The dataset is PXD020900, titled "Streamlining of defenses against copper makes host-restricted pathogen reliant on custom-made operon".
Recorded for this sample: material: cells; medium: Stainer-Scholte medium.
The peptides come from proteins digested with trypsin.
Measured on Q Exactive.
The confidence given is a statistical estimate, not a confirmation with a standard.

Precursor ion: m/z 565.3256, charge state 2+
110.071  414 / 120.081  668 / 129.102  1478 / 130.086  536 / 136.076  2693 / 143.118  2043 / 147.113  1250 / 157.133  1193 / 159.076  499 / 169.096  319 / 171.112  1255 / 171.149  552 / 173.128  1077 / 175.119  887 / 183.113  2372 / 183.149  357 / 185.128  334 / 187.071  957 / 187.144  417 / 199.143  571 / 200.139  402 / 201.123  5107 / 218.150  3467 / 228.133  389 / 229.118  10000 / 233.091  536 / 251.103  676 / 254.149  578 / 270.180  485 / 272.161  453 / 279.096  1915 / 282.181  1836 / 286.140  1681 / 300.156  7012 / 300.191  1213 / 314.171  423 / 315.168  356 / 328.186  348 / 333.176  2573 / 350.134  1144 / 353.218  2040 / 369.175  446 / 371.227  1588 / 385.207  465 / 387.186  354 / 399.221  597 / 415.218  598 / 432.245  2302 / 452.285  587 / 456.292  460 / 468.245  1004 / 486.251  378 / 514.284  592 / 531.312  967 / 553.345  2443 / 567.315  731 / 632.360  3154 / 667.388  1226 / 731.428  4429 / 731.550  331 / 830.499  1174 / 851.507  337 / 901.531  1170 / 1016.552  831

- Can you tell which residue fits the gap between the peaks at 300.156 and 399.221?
  Subtraction gives 99.065, which matches the residue mass of valine (V) (99.068).

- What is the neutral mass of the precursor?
  With 1.00728 as the proton mass, (m/z − 1.00728) × 2 = 1128.637 Da.

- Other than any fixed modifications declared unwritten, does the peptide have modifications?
  No, none.

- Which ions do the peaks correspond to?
    229.118 b2
  300.156 b3
  201.123 a2
  731.428 y7
  218.150 y2
  632.360 y6
  333.176 y3
  432.245 y4
  143.118 internal AV-28
  282.181 internal VVT-18
  286.140 internal DAV
  371.227 a4
  129.102 y1-18
  171.112 internal AV
  147.113 y1
  300.191 internal VVT
  830.499 y8
  901.531 y9
  531.312 y5
  187.071 internal DA
  1016.552 y10
  415.218 y4-17
  399.221 b4
  514.284 y5-17
  199.143 internal VV
  171.149 internal VV-28
  130.086 y1-17
  159.076 internal DA-28
  270.180 internal AVV
  385.207 internal DAVV
  272.161 a3
  314.171 internal VVD
  200.139 y2-18
  315.168 y3-18

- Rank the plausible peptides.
  LDAVVTVVDAK (0.99)

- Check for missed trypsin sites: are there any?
  No missed sites.

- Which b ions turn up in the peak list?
  b2, b3 and b4.

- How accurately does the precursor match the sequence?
  We calculate m/z 565.3268, so the error is -2.1 ppm.